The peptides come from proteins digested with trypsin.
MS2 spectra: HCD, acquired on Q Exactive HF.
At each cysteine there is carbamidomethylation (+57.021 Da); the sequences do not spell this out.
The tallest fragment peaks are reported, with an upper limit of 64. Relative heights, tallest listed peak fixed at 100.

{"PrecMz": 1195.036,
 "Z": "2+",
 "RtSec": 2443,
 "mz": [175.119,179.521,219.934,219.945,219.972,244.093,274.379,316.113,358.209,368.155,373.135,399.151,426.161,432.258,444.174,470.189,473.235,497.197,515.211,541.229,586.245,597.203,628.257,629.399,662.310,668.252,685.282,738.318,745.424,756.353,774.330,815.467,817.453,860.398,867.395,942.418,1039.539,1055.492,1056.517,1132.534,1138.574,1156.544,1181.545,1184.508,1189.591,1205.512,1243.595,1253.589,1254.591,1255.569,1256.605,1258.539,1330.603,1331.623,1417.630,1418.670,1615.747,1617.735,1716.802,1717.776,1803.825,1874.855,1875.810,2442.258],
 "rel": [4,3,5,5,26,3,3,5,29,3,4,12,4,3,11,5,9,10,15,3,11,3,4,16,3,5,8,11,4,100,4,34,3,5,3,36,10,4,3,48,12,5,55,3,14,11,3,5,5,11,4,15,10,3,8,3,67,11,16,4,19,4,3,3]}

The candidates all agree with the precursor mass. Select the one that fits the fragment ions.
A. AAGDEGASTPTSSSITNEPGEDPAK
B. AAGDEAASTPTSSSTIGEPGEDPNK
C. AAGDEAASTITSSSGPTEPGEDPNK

Final answer: B, AAGDEAASTPTSSSTIGEPGEDPNK.

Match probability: 0.99
Peak annotations: 358.21 (y3); 473.24 (y4); 756.35 (y7); 942.42 (y9); 1055.49 (y10); 1156.54 (y11); 1243.60 (y12); 1330.60 (y13); 1417.63 (y14); 1615.75 (y16); 1716.80 (y17); 1803.83 (y18); 1874.86 (y19); 444.17 (b5); 515.21 (b6); 586.25 (b7); 774.33 (b9); 867.40 (y8-H2O); 426.16 (b5-H2O); 497.20 (b6-H2O); 244.09 (int. AGD); 316.11 (int. DEA); 373.14 (int. AGDE); 399.15 (int. PGED)